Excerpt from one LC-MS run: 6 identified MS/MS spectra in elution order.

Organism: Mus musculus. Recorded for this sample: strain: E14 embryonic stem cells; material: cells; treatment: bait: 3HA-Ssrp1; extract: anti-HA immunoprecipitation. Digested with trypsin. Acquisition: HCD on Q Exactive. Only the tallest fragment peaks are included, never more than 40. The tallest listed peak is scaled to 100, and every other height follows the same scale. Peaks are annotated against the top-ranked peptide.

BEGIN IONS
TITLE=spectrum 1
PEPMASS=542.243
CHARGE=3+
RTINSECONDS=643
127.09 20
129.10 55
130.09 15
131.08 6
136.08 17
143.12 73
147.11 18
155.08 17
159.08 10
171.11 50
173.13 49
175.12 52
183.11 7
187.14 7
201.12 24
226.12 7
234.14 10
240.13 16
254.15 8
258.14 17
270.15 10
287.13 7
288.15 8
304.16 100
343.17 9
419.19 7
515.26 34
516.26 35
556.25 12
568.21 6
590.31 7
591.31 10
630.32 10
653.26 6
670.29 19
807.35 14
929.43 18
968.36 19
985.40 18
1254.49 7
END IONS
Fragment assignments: y2 (304.16); a2 (143.12); y1 (175.12); b2 (171.11); internal-SL-CO (173.13); internal-SL (201.12); y7 (968.36); y5 (670.29); b3 (258.14); b3-H2O (240.13); y6 (807.35); y4 (556.25); internal-AS (159.08); internal-SLS-H2O (270.15); internal-SLS (288.15); y10 (1254.49); internal-SL-H2O (183.11); y2-NH3 (287.13); y3 (419.19); internal-AS-CO (131.08); y5-NH3 (653.26)
Peptide call: VASLSAQC[+58.0055]HNHDER
Confidence: very likely
Neutral mass: 1623.707 Da

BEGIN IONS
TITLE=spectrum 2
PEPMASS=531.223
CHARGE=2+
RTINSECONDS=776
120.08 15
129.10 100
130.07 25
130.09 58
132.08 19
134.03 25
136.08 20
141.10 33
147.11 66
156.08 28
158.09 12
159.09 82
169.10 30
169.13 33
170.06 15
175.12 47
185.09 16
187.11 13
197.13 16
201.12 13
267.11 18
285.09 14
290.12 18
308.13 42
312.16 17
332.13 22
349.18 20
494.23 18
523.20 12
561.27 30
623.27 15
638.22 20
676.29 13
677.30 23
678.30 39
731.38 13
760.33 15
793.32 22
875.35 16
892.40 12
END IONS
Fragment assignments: y1-H2O (129.10); imm. W (159.09); y1 (147.11); y1-NH3 (130.09); y2 (308.13); y4 (494.23); y2-H2O (290.12); y7 (875.35); y5 (623.27); y6 (760.33)
Peptide call: WDHESVC[+58.0055]K
Confidence: very likely
Neutral mass: 1060.431 Da

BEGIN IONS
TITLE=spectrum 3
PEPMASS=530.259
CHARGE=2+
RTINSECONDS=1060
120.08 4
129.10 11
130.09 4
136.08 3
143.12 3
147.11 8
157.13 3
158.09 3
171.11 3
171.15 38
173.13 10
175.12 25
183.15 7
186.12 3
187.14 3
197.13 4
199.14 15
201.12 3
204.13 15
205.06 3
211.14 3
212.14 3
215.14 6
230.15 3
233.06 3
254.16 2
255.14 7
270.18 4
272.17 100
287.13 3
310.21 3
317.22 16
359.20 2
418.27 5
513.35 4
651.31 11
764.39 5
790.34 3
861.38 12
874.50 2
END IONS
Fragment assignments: y2 (272.17); a2 (171.15); y1 (175.12); b2 (199.14); y7 (861.38); y2-NH3 (255.14); b3 (270.18); internal-AC[+58.0055]-CO (205.06); y1-NH3 (158.09); y6 (790.34); internal-AC[+58.0055] (233.06); internal-VA (171.11); internal-VA-CO (143.12)
Peptide call: VVAC[+58.0055]ELDPR
Confidence: very likely
Neutral mass: 1058.503 Da

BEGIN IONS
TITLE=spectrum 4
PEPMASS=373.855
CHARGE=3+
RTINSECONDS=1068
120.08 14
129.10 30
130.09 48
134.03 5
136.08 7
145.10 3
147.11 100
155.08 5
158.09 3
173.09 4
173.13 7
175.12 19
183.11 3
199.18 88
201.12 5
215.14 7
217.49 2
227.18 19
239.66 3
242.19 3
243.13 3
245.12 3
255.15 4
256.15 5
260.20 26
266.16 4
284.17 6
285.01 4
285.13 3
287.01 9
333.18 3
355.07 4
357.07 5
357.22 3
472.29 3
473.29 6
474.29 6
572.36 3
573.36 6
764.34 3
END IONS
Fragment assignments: y1 (147.11); a2 (199.18); y1-NH3 (130.09); y1-H2O (129.10); b2 (227.18); imm. F (120.08); internal-LE-CO (215.14); y2 (284.17); y2-H2O (266.16); y6 (764.34); internal-FH (285.13); internal-LE (243.13)
Peptide call: LLEAC[+58.0055]TFHK
Confidence: very likely
Neutral mass: 1118.543 Da

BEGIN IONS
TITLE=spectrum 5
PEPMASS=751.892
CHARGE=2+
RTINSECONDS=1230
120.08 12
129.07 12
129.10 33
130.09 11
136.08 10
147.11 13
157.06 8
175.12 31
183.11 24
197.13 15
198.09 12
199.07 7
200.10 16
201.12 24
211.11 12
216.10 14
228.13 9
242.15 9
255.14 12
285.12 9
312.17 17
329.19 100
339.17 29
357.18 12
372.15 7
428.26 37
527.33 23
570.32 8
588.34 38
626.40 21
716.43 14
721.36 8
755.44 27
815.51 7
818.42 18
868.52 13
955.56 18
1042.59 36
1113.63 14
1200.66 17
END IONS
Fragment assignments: y3 (329.19); y4 (428.26); y10 (1042.59); y1 (175.12); y7 (755.44); internal-SL-H2O (183.11); internal-SL (201.12); y5 (527.33); y6 (626.40); y9 (955.56); y3-NH3 (312.17); y12 (1200.66); internal-VP (197.13); internal-SQ (216.10); y11 (1113.63); y8 (868.52); internal-SQ-H2O (198.09); b3-H2O (285.12); b2-H2O (157.06); b4-H2O (372.15)
Peptide call: SSQSASSLEVVVPGR
Confidence: near certain
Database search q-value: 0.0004
Neutral mass: 1501.769 Da
Order not fixed by the main ion series: S1-Q3, P13-G14

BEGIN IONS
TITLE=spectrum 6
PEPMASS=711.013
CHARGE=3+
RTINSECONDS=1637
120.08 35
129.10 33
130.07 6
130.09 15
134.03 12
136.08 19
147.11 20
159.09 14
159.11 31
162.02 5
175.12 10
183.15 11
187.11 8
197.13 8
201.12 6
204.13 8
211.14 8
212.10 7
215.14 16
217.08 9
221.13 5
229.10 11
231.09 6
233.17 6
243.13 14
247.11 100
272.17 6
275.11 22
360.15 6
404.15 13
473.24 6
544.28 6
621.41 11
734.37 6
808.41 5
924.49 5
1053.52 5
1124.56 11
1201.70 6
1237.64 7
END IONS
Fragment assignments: a2 (247.11); imm. F (120.08); y1-H2O (129.10); b2 (275.11); y1 (147.11); imm. Y (136.08); internal-LE-CO (215.14); y1-NH3 (130.09); internal-LE (243.13); b3 (404.15); a1 (134.03); y9 (1124.56); y10 (1237.64); y12^2 (734.37); y7 (924.49); y8 (1053.52)
Peptide call: C[+58.0055]LELFTELAEDKENYKK
Confidence: very likely
Neutral mass: 2130.017 Da